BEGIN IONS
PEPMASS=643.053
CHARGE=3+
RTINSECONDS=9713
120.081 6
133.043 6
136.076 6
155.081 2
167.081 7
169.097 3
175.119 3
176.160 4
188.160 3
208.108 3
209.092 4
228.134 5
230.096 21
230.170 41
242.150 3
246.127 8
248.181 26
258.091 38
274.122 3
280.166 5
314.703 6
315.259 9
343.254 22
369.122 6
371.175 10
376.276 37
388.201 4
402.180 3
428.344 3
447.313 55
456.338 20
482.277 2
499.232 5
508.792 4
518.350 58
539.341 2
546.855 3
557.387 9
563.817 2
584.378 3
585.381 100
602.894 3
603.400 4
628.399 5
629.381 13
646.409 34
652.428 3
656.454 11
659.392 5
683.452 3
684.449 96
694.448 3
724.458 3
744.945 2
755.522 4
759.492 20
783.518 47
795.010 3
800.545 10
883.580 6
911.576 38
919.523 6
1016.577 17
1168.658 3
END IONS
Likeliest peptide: [+229.1629]-LLEVVQPC[+57.0215]LQAAK[+229.1629]
Confidence: 0.99
PTMs: a TMT 6/10/11-plex tag on the N-terminus, carbamidomethylation on C8 and a TMT 6/10/11-plex tag on K13
Calculated monoisotopic mass: 1926.1378 Da
Intensity explained: 85%
Backbone bonds with an ion: 12 of 12
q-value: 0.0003
Source protein: E3 ubiquitin-protein ligase HUWE1 (HUWE1, Q7Z6Z7)
Position in protein: 1560-1572
Neutral mass: 1926.137 Da
Ions assigned: y1 at 376.276, y2 at 447.313, y3 at 518.350, y4 at 646.409, y5 at 759.492, y6 at 919.523, y7 at 1016.577, y7²⁺ at 508.792, b1 at 343.254, b2 at 456.338, b3 at 585.381, b4 at 684.449, b5 at 783.518, b6 at 911.576, b8 at 1168.658, y4-H2O at 628.399, y4-NH3 at 629.381, a1 at 315.259, a2 at 428.344, a3 at 557.387, a4 at 656.454, a5 at 755.522, a6 at 883.580, VQ internal at 228.134, PC[+57.0215]-CO internal at 230.096, LQ internal at 242.150, C[+57.0215]L-CO internal at 246.127, PC[+57.0215] internal at 258.091, C[+57.0215]L internal at 274.122, PC[+57.0215]L internal at 371.175, C[+57.0215]LQ internal at 402.180, QPC[+57.0215]L internal at 499.232, immonium C(cam) at 133.043, whole tag at 230.170

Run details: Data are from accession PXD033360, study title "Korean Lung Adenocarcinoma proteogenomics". Sample from Homo sapiens. Sample details: material: lung tissue; clinical group: never-smoker lung adenocarcinoma without EGFR or ALK alteration; extract: tryptic peptides, high-pH reversed-phase fraction, global proteome; fraction: 20. The digest was prepared with trypsin. Recorded with HCD fragmentation (instrument: Q Exactive).